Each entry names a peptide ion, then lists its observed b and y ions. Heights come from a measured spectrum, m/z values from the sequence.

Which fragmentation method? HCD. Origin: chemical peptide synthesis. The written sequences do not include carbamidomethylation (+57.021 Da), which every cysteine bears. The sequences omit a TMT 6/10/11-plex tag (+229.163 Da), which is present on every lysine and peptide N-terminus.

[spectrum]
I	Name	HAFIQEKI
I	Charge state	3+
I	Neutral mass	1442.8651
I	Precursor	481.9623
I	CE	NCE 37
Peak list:
* 132.1019;3 = y1
* 184.1182;2 = b1^2
* 219.6367;15 = b2^2
* 293.1710;8 = b3^2
* 367.2291;17 = b1
* 438.2662;100 = b2
* 489.3598;17 = y2
* 585.3347;39 = b3
* 618.4024;16 = y3
* 656.8925;1 = b7^2
* 698.4187;6 = b4
* 746.4610;12 = y4
* 826.4773;1 = b5
* 859.5450;2 = y5

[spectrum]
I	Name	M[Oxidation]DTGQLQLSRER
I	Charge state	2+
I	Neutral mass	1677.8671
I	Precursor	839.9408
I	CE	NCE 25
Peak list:
* 175.1190;47 = y1
* 304.1616;6 = y2
* 377.2056;7 = b1
* 492.2325;98 = b2
* 543.8044;6 = y9^2
* 547.2947;4 = y4
* 593.2802;4 = b3
* 594.3282;100 = y10^2
* 651.8417;9 = y11^2
* 752.8850;27 = b11^2
* 788.4373;4 = y6
* 901.5214;5 = y7
* 1187.6492;100 = y10
* 1302.6760;6 = y11
* 1504.7627;21 = b11

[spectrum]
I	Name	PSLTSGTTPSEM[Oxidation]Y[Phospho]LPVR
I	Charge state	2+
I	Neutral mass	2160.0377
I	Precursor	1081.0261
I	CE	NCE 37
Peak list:
* 175.1190;90 = y1
* 274.1874;4 = y2
* 327.2230;4 = b1
* 371.2401;80 = y3
* 414.2550;100 = b2
* 484.3242;31 = y4
* 527.3391;78 = b3
* 628.3867;63 = b4
* 715.4188;37 = b5
* 727.3539;16 = y5
* 772.4402;28 = b6
* 873.4879;48 = b7
* 974.5356;87 = b8
* 1158.6204;8 = b10
* 1187.5166;8 = y9
* 1287.6630;17 = b11
* 1533.6655;4 = y13
* 1634.7131;3 = y14

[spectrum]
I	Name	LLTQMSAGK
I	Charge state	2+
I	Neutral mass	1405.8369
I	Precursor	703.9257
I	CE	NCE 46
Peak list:
* 343.2543;100 = b1
* 376.2757;15 = y1
* 433.2972;23 = y2
* 456.3383;43 = b2
* 504.3343;12 = y3
* 557.3860;18 = b3
* 591.3663;18 = y4
* 685.4446;12 = b4
* 722.4068;9 = y5
* 816.4851;8 = b5
* 903.5171;6 = b6

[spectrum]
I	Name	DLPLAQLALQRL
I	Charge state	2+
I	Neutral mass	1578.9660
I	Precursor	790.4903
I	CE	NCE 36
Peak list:
* 288.2030;3 = y2
* 345.1971;100 = b1
* 416.2616;7 = y3
* 458.2812;59 = b2
* 529.3456;7 = y4
* 555.3340;8 = b3
* 600.3828;7 = y5
* 668.4180;19 = b4
* 713.4669;7 = y6
* 724.9430;13 = b11^2
* 739.4551;17 = b5
* 841.5254;12 = y7
* 867.5137;22 = b6
* 912.5625;14 = y8
* 980.5978;12 = b7
* 1025.6466;8 = y9
* 1051.6349;16 = b8
* 1122.6993;87 = y10
* 1164.7190;4 = b9
* 1235.7834;33 = y11